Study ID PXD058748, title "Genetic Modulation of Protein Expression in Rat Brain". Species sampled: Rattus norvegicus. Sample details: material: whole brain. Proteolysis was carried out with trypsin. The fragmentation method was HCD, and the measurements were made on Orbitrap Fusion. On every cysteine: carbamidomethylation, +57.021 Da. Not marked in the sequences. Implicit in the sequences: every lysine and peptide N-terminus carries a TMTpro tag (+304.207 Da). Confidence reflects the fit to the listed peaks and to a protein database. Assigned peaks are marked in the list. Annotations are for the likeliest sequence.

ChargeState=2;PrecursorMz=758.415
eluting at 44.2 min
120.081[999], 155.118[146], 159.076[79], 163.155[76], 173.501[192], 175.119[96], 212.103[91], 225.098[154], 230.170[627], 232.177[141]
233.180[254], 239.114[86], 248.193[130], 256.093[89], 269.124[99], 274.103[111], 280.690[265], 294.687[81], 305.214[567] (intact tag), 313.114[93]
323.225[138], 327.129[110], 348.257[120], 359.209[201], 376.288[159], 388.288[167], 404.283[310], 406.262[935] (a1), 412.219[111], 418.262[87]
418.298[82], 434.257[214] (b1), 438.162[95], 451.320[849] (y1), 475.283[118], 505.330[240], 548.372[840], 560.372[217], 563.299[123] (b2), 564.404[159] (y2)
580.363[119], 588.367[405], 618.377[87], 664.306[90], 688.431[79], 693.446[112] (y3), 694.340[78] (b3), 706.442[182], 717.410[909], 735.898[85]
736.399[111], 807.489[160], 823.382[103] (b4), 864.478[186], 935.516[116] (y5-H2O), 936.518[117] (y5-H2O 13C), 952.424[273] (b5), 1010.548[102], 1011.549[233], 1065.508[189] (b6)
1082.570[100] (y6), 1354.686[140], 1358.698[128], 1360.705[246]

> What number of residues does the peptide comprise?
7 residues long.

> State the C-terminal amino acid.
Lysine (K).

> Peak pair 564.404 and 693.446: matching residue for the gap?
The spacing of 129.042 matches glutamate (E), whose residue mass is 129.043.

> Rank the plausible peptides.
EEMEELK [0.98]